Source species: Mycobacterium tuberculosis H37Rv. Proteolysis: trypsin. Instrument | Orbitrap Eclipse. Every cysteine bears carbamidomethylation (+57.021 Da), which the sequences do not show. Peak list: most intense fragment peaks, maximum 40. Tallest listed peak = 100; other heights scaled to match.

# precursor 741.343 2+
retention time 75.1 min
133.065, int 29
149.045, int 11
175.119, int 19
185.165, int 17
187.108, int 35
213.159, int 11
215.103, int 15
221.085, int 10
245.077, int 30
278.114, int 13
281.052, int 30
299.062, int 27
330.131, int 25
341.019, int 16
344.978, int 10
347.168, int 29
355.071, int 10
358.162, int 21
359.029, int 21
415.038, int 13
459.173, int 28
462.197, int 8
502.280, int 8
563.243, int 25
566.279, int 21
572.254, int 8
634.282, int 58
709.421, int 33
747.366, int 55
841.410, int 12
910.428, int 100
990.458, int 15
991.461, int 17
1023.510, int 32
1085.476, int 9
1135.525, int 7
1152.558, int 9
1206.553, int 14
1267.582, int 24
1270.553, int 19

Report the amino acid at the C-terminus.
Arginine (R)

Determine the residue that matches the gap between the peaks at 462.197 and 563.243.
For a gap of 101.046, the match is threonine (T), with residue mass 101.048.

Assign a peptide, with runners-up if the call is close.
DVDELYLATDGDR
Chance of being right: 0.99

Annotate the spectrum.
y1 175.12
y3 347.17
y4 462.20
y5 563.24
y6 634.28
y7 747.37
y8 910.43
y9 1023.51
y10 1152.56
y11 1267.58
b2 215.10
b3 330.13
b4 459.17
b5 572.25
b10 1135.53
a2 187.11
DE internal 245.08
DEL internal 358.16
Probable second peptide in the scan: LVANDEFQPM(ox)FR/2 at m/z 741.86, with b2 213.16, y4 566.28, y6 841.41, y8 1085.48, y10 1270.55